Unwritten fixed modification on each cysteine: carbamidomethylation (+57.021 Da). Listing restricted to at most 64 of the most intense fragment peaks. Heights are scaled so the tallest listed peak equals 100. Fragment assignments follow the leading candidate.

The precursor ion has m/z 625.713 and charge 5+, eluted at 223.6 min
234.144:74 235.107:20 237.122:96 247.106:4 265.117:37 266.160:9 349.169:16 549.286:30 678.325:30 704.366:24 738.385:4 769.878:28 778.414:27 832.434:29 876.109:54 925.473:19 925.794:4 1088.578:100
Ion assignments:
234.144,y2
349.169,y3
549.286,y5
678.325,y6
1088.578,y10
778.414,y14^2
832.434,y23^3
876.109,y24^3
265.117,b2
704.366,y13-NH3^2
247.106,b2-H2O
237.122,a2
235.107,int(SF)
266.160,int(HK)
Plausible peptides:
- YTSFMDALRDANALMAHKPLSIETVDSK	90%
Elemental formula: C136H218N36O44S2 | Monoisotopic mass: 3123.5369 Da | Intensity explained: 91% | Residues the ladder does not order: Y1-T2, S3-F4, D6-L14, M15-K18, P19-I22, T24-V25, S27-K28

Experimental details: The sample was sourced from Pseudomonas putida KT2440. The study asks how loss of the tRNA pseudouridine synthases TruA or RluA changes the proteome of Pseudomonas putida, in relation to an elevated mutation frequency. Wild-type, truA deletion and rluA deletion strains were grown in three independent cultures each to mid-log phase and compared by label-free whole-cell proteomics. The sample: strain: PaW85 (KT2440 isogenic); material: whole cells; genotype: wild type; medium: M9 glucose + casamino acids; time: mid-log phase. The proteins had been digested by trypsin. The experiment used LTQ Orbitrap XL as its mass spectrometer.